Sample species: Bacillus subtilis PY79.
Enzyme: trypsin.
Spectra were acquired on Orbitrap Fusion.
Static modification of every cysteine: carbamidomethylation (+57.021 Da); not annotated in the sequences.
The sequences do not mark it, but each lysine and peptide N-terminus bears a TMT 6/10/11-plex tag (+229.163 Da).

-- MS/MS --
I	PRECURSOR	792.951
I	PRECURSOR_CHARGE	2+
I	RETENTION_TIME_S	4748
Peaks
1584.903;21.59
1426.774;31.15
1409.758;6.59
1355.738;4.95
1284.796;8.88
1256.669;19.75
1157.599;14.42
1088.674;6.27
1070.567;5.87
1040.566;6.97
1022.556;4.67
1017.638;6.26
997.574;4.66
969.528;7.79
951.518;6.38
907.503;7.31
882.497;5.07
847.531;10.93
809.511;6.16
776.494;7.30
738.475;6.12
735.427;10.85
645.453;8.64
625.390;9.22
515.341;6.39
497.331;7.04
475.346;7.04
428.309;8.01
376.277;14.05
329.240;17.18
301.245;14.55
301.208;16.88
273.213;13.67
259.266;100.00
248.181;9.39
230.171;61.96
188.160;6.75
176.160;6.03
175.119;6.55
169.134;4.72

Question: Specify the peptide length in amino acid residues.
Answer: Residues: 13.

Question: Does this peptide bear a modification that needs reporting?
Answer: No reportable modification.

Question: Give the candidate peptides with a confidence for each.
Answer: VVSYGFSALGLSR
Confidence: very strong

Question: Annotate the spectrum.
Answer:
y(1): 175.119
cleaved tag: 230.171
a(1): 301.245
b(1): 329.240
b(2): 428.309
b(3)-H2O: 497.331
b(3): 515.341
b(5): 735.427
b(6): 882.497
y(9): 907.503
b(7)-H2O: 951.518
b(7): 969.528
b(8)-H2O: 1022.556
b(8): 1040.566
y(10): 1070.567
y(11): 1157.599
y(12): 1256.669
precursor: 1584.903

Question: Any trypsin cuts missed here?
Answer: Missed sites: 0.

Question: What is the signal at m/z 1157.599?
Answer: The peak at m/z 1157.599 belongs to y(11), i.e. the last 11 residues (SYGFSALGLSR), charge 1+.

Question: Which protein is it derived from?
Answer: Uncharacterized N-acetyltransferase YoaA (yoaA, O34569), residues 115 to 127.